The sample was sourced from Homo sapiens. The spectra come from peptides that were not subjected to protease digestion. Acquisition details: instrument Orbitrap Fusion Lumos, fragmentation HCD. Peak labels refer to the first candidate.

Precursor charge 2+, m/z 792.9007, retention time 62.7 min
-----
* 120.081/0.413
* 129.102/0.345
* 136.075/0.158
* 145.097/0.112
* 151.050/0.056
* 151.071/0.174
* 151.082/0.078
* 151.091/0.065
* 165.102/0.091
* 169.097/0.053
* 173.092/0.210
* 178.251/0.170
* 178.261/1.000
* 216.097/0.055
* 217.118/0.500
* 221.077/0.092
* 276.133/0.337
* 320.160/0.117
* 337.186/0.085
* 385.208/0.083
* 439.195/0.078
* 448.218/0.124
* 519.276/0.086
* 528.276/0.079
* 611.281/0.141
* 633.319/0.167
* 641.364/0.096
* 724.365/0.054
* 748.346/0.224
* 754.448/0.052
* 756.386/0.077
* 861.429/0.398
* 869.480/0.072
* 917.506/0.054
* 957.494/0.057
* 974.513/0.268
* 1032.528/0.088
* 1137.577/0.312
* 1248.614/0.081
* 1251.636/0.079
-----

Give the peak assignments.
221.077	y2
519.276	y5
633.319	y6
748.346	y7
861.429	y8
974.513	y9
1137.577	y10
173.092	b2
320.160	b3
448.218	b4
611.281	b5
724.365	b6
1251.636	b11
957.494	y9-NH3
1248.614	y11-NH3
145.097	a2
276.133	internal FQ
439.195	internal FQY
120.081	imm F
136.075	imm Y

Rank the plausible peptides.
TAFQYIIDNKGIDS
Conf.: almost certain